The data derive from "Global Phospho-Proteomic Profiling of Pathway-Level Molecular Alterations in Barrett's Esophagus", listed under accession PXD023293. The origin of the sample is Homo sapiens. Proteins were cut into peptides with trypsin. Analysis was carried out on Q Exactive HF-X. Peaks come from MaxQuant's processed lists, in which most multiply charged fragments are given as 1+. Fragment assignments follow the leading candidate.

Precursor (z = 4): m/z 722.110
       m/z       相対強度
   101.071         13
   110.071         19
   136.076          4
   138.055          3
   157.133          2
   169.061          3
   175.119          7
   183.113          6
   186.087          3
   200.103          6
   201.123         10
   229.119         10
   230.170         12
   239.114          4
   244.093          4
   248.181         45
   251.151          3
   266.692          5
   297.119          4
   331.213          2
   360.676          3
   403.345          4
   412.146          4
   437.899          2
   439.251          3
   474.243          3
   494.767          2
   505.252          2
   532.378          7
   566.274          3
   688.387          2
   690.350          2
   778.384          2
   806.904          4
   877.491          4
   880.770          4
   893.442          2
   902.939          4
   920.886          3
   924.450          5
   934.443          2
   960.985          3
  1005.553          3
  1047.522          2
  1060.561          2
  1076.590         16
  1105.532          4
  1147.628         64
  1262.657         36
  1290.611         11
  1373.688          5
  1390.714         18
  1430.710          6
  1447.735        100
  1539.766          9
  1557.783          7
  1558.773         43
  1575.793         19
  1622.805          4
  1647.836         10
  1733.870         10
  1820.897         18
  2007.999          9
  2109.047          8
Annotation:
  175.119 y1
  532.378 y2
  266.692 y2(2+)
  331.213 y3(2+)
  877.491 y5
  439.251 y5(2+)
  1005.553 y6
  1076.590 y7
  1147.628 y8
  1262.657 y9
  1390.714 y10
  1447.735 y11
  1575.793 y12
  1733.870 y14
  1820.897 y15
  229.119 b2
  778.384 b7
  494.767 y6-NH3(2+)
  1373.688 y10-NH3
  1430.710 y11-NH3
  1557.783 y12-H2O
  1558.773 y12-NH3
  1047.522 b10-H2O
  201.123 a2
  186.087 int. QG
  200.103 int. AQ
  239.114 int. HT
  244.093 int. DQ
  251.151 int. LH
  101.071 Imm-Q
  110.071 Imm-H
  230.170 intact tag
Sequence: LDQGNLHTSVSSAQGQDAAQSEEK[+229.1629]R
Confidence in the match: near certain, 99%
Mods: a TMT 6/10/11-plex tag on K24 | Monoisotopic mass: 2884.4114 Da | Protein match: Cornulin (CRNN, Q9UBG3) | Residues: 455-479 | Organism: Homo sapiens | Residues whose order the peaks leave open: L1-D2, Q3-H7, T8-V10, S12-A13, S21-E22